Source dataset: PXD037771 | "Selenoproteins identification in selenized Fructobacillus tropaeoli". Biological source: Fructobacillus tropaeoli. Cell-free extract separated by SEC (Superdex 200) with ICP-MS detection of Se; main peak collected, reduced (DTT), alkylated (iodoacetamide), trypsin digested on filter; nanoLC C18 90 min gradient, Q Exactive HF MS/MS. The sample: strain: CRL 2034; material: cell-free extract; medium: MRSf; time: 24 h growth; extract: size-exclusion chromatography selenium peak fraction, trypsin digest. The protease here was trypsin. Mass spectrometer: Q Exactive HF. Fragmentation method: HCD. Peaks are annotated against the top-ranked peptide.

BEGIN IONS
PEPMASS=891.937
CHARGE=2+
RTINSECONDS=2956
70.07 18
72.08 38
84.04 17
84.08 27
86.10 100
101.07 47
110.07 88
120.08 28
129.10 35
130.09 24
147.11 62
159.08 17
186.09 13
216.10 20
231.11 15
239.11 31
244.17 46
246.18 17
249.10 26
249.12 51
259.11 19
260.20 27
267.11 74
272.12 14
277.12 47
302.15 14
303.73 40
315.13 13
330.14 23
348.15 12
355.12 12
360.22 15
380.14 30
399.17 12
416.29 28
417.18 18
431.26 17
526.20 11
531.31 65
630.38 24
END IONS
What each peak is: 86.10: imm L/I; 110.07: imm H; 267.11: b(2); 147.11: y(1); 101.07: imm Q; 72.08: imm V; 129.10: y(1)-H2O; 239.11: a(2); 380.14: b(3)-H2O; 84.08: imm K-NH3; 249.10: b(2)-H2O; 130.09: y(1)-NH3; 431.26: y(4); 246.18: y(2); 84.04: imm E-H2O; 360.22: y(3); 186.09: int(AN); 526.20: b(4)
Match: HEMQDELLDLQANVK, 90%
Modified residues: none | Calculated monoisotopic mass: 1781.8618 Da | Explained intensity: 54% | Cleavages seen: 6 of 14 | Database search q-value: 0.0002 | Observed mass: 1781.859 Da | Stretches of unproven order: H1-E2, M3-Q4, D5-Q11